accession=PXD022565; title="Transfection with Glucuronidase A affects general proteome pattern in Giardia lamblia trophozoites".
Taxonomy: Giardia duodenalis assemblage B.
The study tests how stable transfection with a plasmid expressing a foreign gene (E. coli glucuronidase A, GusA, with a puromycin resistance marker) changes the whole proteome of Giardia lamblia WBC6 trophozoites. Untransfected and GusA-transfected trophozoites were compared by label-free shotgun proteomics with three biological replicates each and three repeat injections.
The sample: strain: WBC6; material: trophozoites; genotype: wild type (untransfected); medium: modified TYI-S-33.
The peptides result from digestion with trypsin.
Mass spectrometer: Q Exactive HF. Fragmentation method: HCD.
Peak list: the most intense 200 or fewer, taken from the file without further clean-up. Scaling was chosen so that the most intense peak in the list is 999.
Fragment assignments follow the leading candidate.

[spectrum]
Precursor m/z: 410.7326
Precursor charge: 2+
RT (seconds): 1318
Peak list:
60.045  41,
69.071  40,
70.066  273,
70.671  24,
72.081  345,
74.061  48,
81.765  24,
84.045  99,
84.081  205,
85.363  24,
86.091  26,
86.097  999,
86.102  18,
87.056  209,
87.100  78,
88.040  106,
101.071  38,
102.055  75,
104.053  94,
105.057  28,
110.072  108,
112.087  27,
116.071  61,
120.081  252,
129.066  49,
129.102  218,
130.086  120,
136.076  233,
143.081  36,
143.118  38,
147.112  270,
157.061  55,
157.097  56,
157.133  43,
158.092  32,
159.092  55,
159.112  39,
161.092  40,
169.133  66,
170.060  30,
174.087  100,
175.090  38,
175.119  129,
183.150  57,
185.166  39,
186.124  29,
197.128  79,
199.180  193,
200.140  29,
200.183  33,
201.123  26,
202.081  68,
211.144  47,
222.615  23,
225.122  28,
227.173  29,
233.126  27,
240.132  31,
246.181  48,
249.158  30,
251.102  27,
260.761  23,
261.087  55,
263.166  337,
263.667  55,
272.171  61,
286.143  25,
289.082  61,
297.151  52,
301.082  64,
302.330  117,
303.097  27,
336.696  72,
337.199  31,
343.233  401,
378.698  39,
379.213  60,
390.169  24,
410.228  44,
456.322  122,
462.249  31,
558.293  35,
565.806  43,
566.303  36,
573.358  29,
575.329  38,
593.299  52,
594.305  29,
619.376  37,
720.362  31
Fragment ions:
ion	m/z
y1	147.11
y2	246.18
y3	343.23
y4	456.32
y5	619.38
b2	202.08
y1-H2O	129.10
y1-NH3	130.09
a1	87.06
a2	174.09
PV-CO internal	169.13
IP-CO internal	183.15
PV internal	197.13
IP internal	211.14
SY internal	251.10
S immonium	60.05
P immonium	70.07
V immonium	72.08
K-NH3 immonium	84.08
L/I immonium	86.10
Y immonium	136.08
L/I immonium isotope	87.10
Candidate sequences: {"NSYIPVK": "99%"}
Theoretical neutral mass: 819.4491 Da
Precursor error: +1.9 ppm
Explained intensity: 52%
Bonds covered: 5 of 6
Protein's organism: Giardia duodenalis
Observed mass: 819.451 Da